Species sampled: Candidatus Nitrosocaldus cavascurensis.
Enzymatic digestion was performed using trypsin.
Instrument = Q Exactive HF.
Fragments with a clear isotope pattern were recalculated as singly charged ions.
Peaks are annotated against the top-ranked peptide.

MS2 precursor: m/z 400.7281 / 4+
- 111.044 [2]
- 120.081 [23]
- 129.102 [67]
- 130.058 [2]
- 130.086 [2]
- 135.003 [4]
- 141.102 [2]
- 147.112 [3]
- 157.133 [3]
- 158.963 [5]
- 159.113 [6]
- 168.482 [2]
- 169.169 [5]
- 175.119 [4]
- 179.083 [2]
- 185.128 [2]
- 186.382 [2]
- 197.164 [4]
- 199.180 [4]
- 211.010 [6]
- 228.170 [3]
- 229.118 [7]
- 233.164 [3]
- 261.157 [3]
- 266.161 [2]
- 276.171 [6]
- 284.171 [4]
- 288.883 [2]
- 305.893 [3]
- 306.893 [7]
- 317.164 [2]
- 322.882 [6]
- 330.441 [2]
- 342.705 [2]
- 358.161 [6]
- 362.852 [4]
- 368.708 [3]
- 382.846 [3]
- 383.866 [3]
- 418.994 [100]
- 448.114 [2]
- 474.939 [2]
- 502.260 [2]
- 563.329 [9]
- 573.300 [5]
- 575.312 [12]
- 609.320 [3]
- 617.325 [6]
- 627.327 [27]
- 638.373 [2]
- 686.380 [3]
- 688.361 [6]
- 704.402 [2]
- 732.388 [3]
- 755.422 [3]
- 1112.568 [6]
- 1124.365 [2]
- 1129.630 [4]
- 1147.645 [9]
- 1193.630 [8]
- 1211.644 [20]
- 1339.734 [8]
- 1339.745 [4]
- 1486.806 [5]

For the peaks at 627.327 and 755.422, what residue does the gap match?
Spacing 128.095 -> lysine (K), residue mass 128.095.

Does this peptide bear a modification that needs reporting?
Yes, as follows: oxidation on M11.

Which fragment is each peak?
  120.08 imm(F)
  129.10 y(1)-H2O
  130.09 y(1)-NH3
  147.11 y(1)
  233.16 a(2)
  261.16 b(2)
  266.16 y(2)-H2O
  284.17 y(2)
  358.16 internal-VEE
  563.33 y(5)-CH4SO
  627.33 y(5)
  755.42 y(6)
  1112.57 y(9)
  1147.65 y(10)-CH4SO
  1193.63 y(10)-H2O
  1211.64 y(10)
  1339.75 y(11)
  1486.81 y(12)

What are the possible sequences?
IFKVEEVKPVM[+15.9949]HK
Reliability: 99%

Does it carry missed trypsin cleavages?
Count: 1. Location: after K3.

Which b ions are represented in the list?
b2.

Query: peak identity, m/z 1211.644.
m/z 1211.644 is due to y(10), that is, the last 10 residues (VEEVKPVMHK), charge 1+.